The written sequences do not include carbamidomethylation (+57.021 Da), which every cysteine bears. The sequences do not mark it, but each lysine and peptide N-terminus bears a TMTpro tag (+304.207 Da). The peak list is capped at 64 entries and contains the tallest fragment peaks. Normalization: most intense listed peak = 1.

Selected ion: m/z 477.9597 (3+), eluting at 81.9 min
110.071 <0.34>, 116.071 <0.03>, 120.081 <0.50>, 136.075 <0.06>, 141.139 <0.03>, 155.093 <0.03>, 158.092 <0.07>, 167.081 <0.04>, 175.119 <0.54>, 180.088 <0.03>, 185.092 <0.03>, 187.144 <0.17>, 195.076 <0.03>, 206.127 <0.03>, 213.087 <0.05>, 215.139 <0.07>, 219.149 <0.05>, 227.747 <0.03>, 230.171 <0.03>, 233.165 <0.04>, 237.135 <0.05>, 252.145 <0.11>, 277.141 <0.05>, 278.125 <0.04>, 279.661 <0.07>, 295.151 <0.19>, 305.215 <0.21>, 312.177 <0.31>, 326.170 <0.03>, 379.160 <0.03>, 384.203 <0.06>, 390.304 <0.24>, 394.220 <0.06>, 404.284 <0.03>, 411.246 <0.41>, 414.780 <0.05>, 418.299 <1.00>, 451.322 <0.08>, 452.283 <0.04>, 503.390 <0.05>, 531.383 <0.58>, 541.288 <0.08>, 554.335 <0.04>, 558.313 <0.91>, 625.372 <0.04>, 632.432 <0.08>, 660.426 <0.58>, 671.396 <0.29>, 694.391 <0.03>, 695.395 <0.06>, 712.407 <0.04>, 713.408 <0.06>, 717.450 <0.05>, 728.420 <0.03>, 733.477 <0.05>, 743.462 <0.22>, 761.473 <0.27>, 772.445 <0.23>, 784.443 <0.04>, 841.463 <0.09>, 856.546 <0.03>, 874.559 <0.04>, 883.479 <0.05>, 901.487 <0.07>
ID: LLETLFVHR
Est. probability: 99%
Modifications: only the fixed ones | Precursor mass error: +0.2 ppm | Matched intensity: 85% | Bond coverage: 8 of 8 | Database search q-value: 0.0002 | Protein: Very-long-chain enoyl-CoA reductase (TECR, Q9NZ01) | Organism: Homo sapiens | Neutral mass: 1430.857 Da
Peak labels: 110.071 immonium H, 120.081 immonium F, 158.092 y1-NH3, 175.119 y1, 187.144 internal TL-CO, 206.127 y3²⁺, 215.139 internal TL, 237.135 internal VH, 279.661 y4²⁺, 295.151 y2-NH3, 305.215 tag ion, 312.177 y2, 384.203 internal FVH, 390.304 a1, 394.220 y3-NH3, 411.246 y3, 418.299 b1, 503.390 a2, 531.383 b2, 541.288 y4-NH3, 558.313 y4, 632.432 a3, 660.426 b3, 671.396 y5, 733.477 a4, 743.462 b4-H2O, 761.473 b4, 772.445 y6, 856.546 b5-H2O, 874.559 b5, 883.479 y7-H2O, 901.487 y7

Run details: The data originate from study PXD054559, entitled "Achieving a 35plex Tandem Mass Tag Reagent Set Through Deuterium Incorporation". The sample derives from Homo sapiens. Sample details: material: cells. Digest: trypsin. Fragmentation mode: HCD.